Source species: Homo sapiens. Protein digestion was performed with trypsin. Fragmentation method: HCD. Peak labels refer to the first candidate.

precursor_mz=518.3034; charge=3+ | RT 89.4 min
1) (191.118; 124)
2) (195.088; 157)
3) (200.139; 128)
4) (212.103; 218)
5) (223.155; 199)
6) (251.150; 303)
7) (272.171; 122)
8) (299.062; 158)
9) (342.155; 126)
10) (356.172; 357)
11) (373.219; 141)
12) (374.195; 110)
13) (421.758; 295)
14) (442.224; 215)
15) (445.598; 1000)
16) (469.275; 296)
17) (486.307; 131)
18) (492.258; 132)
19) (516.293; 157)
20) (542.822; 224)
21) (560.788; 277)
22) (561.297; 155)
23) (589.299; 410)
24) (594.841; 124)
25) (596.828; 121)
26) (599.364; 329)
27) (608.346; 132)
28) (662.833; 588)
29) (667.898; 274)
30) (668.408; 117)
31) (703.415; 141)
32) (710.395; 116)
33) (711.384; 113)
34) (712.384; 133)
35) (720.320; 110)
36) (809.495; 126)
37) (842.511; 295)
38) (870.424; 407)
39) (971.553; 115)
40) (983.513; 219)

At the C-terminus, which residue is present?
It is lysine (K).

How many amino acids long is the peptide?
Residues: 13.

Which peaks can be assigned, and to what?
445.598 y11+++, 356.172 b3+, 599.364 y10++, 469.275 y12+++, 421.758 y7++, 842.511 y7+, 667.898 y11++, 542.822 y9++, 703.415 y12++, 191.118 a2+, 596.828 b10++, 971.553 y8+, 711.384 b6+

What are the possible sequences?
FAHLLQ(deam)PIRDLTK
Posterior probability: 99%